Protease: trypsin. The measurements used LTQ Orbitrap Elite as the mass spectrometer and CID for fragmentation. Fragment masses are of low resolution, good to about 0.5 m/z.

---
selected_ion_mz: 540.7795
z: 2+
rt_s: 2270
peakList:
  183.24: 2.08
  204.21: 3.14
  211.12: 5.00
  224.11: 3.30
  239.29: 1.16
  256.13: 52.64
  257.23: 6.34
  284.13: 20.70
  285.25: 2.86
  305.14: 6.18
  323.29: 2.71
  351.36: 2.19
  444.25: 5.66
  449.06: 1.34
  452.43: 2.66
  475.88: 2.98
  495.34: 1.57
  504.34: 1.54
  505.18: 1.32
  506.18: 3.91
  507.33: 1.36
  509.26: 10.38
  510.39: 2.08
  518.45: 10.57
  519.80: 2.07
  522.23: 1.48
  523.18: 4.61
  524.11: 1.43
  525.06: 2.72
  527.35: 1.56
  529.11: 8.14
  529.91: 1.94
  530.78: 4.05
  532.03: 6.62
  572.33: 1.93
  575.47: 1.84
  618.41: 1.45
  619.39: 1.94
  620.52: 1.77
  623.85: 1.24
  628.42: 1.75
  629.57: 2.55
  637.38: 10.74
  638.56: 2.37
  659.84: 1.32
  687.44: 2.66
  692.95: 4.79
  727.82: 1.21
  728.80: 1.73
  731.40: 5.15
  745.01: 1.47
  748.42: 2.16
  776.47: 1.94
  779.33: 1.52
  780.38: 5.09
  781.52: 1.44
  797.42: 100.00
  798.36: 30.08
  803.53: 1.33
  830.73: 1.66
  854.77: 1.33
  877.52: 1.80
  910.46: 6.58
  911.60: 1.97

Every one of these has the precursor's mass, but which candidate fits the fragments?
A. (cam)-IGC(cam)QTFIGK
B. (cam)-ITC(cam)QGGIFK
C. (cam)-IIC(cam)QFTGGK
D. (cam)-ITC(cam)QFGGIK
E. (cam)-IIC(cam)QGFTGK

E, i.e. (cam)-IIC(cam)QGFTGK. Compare the matched b and y ions: 4 for A, 1 for B, 9 for C, 1 for D and 13 for E.

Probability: 85%
Peak identities:
204.21: y2
256.13: a2
284.13: b2
305.14: y3
444.25: b3
509.26: y5
510.39: y5 iso1
637.38: y6
638.56: y6 iso1
748.42: a6
780.38: y7-NH3
781.52: y7-NH3 iso1
797.42: y7
798.36: y7 iso1
910.46: y8
911.60: y8 iso1